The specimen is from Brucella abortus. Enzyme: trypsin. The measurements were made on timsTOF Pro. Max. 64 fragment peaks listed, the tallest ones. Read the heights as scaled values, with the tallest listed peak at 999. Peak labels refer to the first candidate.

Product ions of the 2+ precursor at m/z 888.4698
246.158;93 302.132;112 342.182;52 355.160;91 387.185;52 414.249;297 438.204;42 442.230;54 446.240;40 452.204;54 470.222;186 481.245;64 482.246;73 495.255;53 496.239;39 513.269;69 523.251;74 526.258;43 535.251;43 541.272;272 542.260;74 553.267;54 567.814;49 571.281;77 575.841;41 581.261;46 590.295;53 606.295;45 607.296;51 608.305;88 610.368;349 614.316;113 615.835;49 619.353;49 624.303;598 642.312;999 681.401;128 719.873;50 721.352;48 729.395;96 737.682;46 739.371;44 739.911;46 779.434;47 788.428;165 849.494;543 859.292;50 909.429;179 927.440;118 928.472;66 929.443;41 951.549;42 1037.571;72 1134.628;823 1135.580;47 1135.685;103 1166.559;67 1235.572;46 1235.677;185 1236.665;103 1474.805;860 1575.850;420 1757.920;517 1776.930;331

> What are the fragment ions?
* 246.158 = y2
* 302.132 = b3
* 387.185 = int(TPST)
* 414.249 = y4
* 442.230 = a5
* 470.222 = b5
* 513.269 = a6
* 523.251 = b6-H2O
* 541.272 = b6
* 567.814 = y12²⁺
* 610.368 = y6
* 614.316 = a7
* 624.303 = b7-H2O
* 642.312 = b7
* 681.401 = y7
* 721.352 = b8-H2O
* 729.395 = y16-NH3²⁺
* 739.371 = b8
* 779.434 = y17-H2O²⁺
* 788.428 = y17²⁺
* 849.494 = y9
* 909.429 = b10-H2O
* 927.440 = b10
* 1037.571 = y11
* 1134.628 = y12
* 1166.559 = b13
* 1235.677 = y13
* 1474.805 = y16
* 1575.850 = y17

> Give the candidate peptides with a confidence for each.
* AETPAATPSTPAAPVPAAR, probability 99%

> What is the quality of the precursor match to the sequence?
The theoretical value, m/z 888.4680, yields a relative error of +2.1 ppm.